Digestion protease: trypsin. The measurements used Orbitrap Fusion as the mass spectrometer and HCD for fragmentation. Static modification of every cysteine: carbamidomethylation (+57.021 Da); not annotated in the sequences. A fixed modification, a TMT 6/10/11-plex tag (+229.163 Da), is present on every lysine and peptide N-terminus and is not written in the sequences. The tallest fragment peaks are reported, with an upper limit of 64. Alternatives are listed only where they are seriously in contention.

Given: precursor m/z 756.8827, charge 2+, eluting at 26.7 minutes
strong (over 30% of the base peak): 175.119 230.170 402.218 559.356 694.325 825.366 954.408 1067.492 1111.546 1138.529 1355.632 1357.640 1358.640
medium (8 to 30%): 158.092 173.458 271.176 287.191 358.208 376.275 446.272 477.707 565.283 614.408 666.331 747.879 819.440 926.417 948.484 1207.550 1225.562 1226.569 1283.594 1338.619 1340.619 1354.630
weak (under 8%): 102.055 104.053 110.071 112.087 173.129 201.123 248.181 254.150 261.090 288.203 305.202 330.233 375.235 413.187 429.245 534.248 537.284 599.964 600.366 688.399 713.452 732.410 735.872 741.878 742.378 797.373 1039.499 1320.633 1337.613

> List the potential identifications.
GDYEMEIASLR
Match confidence: 0.99
Could also be: -

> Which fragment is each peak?
102.055 [immonium E], 104.053 [immonium M], 112.087 [immonium R-NH3], 158.092 [y1-NH3+], 173.129 [int. SL-CO], 175.119 [y1+], 201.123 [int. SL], 230.170 [cleaved tag], 261.090 [int. EM], 271.176 [y2-NH3+], 287.191 [b1+], 288.203 [y2+], 358.208 [y3-NH3+], 375.235 [y3+], 402.218 [b2+], 429.245 [y4-NH3+], 446.272 [y4+], 537.284 [a3+], 559.356 [y5+], 565.283 [b3+], 666.331 [a4+], 688.399 [y6+], 694.325 [b4+], 747.879 [precursor-H2O++], 797.373 [a5+], 819.440 [y7+], 825.366 [b5+], 926.417 [a6+], 948.484 [y8+], 954.408 [b6+], 1039.499 [a7+], 1067.492 [b7+], 1111.546 [y9+], 1138.529 [b8+], 1207.550 [b9-H2O+], 1225.562 [b9+], 1226.569 [y10+], 1320.633 [b10-H2O+]

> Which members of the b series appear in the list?
b1, b2, b3, b4, b5, b6, b7, b8 and b9.

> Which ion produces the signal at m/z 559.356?
Assignment for m/z 559.356: y5+, i.e. the last 5 residues (IASLR), charge 1+.

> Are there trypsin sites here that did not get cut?
Zero.

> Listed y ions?
y1, y2, y3, y4, y5, y6, y7, y8, y9 and y10.